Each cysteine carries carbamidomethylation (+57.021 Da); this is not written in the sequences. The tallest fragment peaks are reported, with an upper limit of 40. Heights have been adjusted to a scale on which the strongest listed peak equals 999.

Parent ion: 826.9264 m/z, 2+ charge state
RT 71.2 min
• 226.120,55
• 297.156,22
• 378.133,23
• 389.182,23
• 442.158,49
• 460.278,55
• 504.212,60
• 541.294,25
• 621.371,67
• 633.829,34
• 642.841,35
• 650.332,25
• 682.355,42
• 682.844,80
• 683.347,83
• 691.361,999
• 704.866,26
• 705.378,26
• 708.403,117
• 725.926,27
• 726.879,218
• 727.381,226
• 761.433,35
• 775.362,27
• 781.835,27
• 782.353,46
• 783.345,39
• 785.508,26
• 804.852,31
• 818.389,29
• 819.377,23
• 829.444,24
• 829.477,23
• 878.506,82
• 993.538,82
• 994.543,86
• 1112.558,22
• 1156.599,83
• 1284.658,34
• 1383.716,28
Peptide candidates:
1) SLAPQYDGLSYGLIR - 45%
2) SLAPQYDGLSYGLLR - 45%
The sequence fits with Ile and with Leu.
Identified fragments (first sequence): int. PQ at 226.120, int. APQ at 297.156, int. PQY at 389.182, int. PQYD at 504.212, y5 at 621.371, y11-H2O²⁺ at 633.829, y12-H2O²⁺ at 682.355, y12-NH3²⁺ at 682.844, y12-NH3²⁺ iso1 at 683.347, y12²⁺ at 691.361, y6 at 708.403, y13²⁺ at 726.879, y13²⁺ iso1 at 727.381, b7 at 775.362, y8 at 878.506, y9 at 993.538, y9 iso1 at 994.543, y10 at 1156.599, y11 at 1284.658

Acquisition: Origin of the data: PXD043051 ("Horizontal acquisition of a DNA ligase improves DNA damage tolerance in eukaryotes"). Taxon: Adineta vaga. Soluble protein extraction by Dounce lysis, dialysis, FASP tryptic digestion, nanoUHPLC (C18 25 cm) on timsTOF Pro (Bruker) nanoLC-MS/MS. The sample: material: whole animal soluble protein extract. Digest: trypsin. Measured on timsTOF Pro.